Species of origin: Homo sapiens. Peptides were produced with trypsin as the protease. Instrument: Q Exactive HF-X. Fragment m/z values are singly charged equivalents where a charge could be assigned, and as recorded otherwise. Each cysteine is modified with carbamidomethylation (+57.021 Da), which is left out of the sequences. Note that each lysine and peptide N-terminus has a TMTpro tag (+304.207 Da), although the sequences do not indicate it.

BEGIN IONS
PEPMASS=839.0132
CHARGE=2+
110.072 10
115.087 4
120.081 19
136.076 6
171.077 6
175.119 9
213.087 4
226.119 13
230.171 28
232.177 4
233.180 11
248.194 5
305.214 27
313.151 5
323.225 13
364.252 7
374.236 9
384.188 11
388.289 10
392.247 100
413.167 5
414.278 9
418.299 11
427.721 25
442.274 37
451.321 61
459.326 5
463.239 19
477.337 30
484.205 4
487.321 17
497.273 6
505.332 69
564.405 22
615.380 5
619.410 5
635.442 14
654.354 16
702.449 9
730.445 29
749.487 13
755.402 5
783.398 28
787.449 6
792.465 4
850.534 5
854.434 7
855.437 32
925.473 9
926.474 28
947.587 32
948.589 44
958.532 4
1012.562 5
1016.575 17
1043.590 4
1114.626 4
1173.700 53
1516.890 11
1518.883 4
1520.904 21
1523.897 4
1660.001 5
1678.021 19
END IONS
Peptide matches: {"SIPQPTNALK": 0.99}
Theoretical neutral mass: 1676.0118 Da | Mass error: +0.0 ppm | Intensity explained: 43% | Backbone bonds with an ion: 8 of 9 | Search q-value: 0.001 | Species: Homo sapiens | Measured neutral mass: 1676.012 Da | Stretches of unproven order: P3-Q4
Peak annotations: whole tag 305.214; internal PTN 313.151; a1 364.252; internal PTNA 384.188; b1 392.247; y1 451.321; a2 477.337; b2-H2O 487.321; internal PTNAL 497.273; b2 505.332; y2 564.405; y3 635.442; a4 702.449; b4 730.445; y4 749.487; y5 850.534; y6 947.587